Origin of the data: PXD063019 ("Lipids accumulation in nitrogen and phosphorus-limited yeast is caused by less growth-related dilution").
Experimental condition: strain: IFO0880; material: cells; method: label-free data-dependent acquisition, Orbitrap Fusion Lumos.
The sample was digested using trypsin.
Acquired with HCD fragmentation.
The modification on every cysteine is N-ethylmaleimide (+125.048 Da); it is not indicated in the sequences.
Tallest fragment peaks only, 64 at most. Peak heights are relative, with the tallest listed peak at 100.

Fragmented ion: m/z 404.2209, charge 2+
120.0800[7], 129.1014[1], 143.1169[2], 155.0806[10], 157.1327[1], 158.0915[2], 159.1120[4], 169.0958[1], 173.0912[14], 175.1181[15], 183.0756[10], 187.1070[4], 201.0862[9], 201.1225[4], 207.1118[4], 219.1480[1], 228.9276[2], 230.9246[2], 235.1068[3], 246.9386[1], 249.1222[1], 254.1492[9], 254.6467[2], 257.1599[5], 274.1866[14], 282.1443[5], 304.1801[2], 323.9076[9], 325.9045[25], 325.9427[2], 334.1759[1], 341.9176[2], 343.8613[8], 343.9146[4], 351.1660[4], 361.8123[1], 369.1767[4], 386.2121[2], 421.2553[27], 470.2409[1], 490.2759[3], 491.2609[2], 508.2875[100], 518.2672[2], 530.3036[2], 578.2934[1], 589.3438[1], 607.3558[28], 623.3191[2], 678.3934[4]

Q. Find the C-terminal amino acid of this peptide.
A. R = arginine.

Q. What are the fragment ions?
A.
175.12: y1
274.19: y2
421.26: y3
508.29: y4
254.65: y4++
607.36: y5
304.18: y5++
678.39: y6
201.09: b2
158.09: y1-NH3
257.16: y2-NH3
490.28: y4-H2O
491.26: y4-NH3
589.34: y5-H2O
183.08: b2-H2O
282.14: b3-H2O
369.18: b4-H2O
173.09: a2
159.11: internal VS-CO
169.10: internal VS-H2O
187.11: internal VS
207.11: internal SF-CO
235.11: internal SF
334.18: internal VSF
120.08: imm F

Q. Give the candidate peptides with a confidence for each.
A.
- EAVSFVR [near certain, 99%]

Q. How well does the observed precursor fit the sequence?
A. Calc. m/z 404.2216, error -1.7 ppm.

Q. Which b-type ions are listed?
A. b2.